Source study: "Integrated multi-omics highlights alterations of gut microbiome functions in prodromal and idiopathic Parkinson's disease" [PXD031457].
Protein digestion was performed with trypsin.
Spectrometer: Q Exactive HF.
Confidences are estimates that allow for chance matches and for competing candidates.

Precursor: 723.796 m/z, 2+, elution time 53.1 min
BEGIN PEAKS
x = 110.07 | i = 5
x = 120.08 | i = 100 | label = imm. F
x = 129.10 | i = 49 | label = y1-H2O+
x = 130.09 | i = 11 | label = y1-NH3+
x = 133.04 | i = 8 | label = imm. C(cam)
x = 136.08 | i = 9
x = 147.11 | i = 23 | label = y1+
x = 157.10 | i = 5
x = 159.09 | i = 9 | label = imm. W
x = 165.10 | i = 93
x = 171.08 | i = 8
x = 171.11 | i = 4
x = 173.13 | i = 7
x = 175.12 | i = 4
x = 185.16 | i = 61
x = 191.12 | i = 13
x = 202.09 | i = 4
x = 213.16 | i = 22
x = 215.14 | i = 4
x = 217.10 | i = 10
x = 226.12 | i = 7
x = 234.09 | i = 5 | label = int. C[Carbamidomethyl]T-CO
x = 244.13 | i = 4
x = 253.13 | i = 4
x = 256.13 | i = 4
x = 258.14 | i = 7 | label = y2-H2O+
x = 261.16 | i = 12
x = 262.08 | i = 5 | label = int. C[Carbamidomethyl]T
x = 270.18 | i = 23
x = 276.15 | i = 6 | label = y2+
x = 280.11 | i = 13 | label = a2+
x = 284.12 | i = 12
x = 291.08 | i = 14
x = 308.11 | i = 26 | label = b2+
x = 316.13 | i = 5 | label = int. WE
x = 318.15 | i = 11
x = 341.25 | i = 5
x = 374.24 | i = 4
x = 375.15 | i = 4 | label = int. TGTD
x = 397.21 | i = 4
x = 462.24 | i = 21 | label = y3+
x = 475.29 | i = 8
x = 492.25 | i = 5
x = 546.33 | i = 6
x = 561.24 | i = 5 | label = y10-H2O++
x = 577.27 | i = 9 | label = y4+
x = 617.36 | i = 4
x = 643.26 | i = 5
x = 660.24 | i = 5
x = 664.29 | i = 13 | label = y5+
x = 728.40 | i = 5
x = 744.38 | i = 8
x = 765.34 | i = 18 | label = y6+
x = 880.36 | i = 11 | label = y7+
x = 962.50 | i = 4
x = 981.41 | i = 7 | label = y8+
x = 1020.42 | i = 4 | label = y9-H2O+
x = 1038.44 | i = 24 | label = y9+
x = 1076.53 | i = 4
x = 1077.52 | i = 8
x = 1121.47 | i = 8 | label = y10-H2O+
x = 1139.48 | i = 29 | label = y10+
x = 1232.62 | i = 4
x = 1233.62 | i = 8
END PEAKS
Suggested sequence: FC[Carbamidomethyl]TGTDTSDWEK (confidence 0.99)
Modifications: carbamidomethylation on C2
Chemical formula: C61H87N15O24S
Calculated mass: 1445.5769 Da
Explained intensity: 49%
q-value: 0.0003
Precursor neutral mass: 1445.577 Da